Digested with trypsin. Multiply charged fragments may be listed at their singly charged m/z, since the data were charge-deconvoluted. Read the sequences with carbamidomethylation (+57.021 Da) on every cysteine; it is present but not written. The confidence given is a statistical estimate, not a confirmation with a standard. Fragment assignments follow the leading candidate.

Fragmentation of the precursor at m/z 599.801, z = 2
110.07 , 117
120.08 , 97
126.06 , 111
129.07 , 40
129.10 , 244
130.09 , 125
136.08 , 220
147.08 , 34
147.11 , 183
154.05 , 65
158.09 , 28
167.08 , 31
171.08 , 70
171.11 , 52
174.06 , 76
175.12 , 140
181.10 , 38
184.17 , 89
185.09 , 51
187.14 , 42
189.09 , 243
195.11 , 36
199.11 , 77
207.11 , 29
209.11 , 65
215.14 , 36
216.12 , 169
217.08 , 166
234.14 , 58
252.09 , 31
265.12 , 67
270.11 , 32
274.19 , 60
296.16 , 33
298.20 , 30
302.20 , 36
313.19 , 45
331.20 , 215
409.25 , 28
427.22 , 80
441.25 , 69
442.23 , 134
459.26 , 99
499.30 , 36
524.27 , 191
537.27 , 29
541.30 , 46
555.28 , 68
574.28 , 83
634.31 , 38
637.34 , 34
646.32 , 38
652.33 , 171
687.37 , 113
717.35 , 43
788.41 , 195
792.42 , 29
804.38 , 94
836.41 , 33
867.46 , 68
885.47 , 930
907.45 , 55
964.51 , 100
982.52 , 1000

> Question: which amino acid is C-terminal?
Lysine, written K.

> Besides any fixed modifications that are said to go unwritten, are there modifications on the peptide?
No.

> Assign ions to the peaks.
147.11: y1; 234.14: y2; 331.20: y3; 459.26: y4; 574.28: y5; 687.37: y6; 788.41: y7; 885.47: y8; 982.52: y9; 217.08: b2; 129.10: y1-H2O; 130.09: y1-NH3; 313.19: y3-H2O; 441.25: y4-H2O; 442.23: y4-NH3; 867.46: y8-H2O; 964.51: y9-H2O; 189.09: a2; 167.08: internal-PS-H2O; 171.11: internal-PT-CO; 181.10: internal-PT-H2O; 185.09: internal-PS; 187.14: internal-TL-CO; 195.11: internal-PP; 199.11: internal-PT; 215.14: internal-TL; 296.16: internal-PPT; 427.22: internal-PTLD; 524.27: internal-PPTLD; 555.28: internal-PTLDQ; 652.33: internal-PPTLDQ

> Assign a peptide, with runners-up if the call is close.
SEPPTLDQPSK
Estimated probability: 0.99
Next best: none close

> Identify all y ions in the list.
y1, y2, y3, y4, y5, y6, y7, y8 and y9.

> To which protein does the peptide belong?
Serine/threonine-protein kinase 10 isoform X1 (LOC118278555, A0A9R0F5H2, Spodoptera frugiperda), residues 254 to 264 (shared; other genes: 1).

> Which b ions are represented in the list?
b2.

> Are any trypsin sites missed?
None.